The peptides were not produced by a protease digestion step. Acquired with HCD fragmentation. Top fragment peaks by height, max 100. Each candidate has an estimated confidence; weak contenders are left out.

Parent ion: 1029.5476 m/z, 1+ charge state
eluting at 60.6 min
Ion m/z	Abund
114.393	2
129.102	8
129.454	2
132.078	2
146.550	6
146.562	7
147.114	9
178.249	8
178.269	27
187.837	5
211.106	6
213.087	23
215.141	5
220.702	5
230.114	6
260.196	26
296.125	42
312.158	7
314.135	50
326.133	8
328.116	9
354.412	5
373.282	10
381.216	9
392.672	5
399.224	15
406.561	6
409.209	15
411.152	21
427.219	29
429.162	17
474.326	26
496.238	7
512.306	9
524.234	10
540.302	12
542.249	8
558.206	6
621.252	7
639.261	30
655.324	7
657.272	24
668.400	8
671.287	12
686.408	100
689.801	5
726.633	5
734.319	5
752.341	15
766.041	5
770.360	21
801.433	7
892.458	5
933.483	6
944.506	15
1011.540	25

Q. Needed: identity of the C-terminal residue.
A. K (lysine).

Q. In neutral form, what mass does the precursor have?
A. Subtract 1.00728 from the m/z and multiply the result by 1: 1028.540 Da.

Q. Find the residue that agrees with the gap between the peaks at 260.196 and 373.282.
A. The gap is 113.086, which matches leucine or isoleucine (L/I), residue mass 113.084.

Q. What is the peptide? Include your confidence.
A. {"EVDPDTILK": "confident, 99%"}

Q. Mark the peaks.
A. {"y1": 147.114, "y2": 260.196, "y3": 373.282, "y4": 474.326, "y6": 686.408, "y7": 801.433, "b6": 657.272, "b7": 770.360, "y1-H2O": 129.102, "y6-H2O": 668.400, "b6-H2O": 639.261, "b7-H2O": 752.341, "precursor-H2O": 1011.540, "internal PDT-H2O": 296.125, "internal VDP": 312.158, "internal PDT": 314.135, "internal DPD": 328.116, "internal PDTI": 427.219, "internal DPDT": 429.162, "internal PDTIL": 540.302}

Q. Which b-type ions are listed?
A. b6 and b7.

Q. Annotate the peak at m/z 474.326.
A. The peak at m/z 474.326 is the ion y4, which here means the last 4 residues (TILK), charge 1+.

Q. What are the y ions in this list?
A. y1, y2, y3, y4, y6 and y7.